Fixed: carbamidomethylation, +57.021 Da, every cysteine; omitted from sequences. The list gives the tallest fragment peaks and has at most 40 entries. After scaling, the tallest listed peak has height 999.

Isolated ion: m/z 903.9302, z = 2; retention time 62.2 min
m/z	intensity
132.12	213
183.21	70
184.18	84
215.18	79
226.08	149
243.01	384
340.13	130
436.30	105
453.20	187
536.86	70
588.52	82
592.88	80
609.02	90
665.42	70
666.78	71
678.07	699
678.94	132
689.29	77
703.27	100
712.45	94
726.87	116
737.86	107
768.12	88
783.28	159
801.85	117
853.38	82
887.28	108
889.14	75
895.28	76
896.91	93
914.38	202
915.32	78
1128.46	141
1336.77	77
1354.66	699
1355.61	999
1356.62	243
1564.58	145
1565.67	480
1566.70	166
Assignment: NQPLPETLSDGESYTR
Est. probability: 90%
Monoisotopic mass: 1805.8432 Da
Precursor error: +1.5 ppm
Matched intensity: 46%
Bond coverage: 6 of 15
From protein: Solute carrier family 22 member 23 (slc22a23, A0A8M1PAI9)
Residues: 541-556
Residues the ladder does not order: N1-Q2, P5-E6, T7-L8, S9-D10, G11-R16
Ions assigned:
y6 712.45
y8 914.38
y10 1128.46
y12 1354.66
y12^2 678.07
y14 1564.58
y14^2 783.28
b2 243.01
b3 340.13
b4 453.20
y12-H2O 1336.77
b2-NH3 226.08
b4-NH3 436.30
a2 215.18
y8 isotope 915.32

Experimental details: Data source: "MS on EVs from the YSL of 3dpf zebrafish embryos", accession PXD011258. The biological material was derived from Danio rerio. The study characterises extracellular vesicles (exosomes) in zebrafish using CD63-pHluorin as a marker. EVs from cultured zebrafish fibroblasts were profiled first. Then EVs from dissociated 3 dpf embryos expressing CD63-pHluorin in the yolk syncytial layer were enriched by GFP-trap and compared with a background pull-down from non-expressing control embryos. Sample details: material: extracellular vesicles. The peptides come from proteins digested with trypsin. Spectra from LTQ Orbitrap, fragmentation method HCD. Fragments were measured at unit resolution, so match them within 0.5 m/z.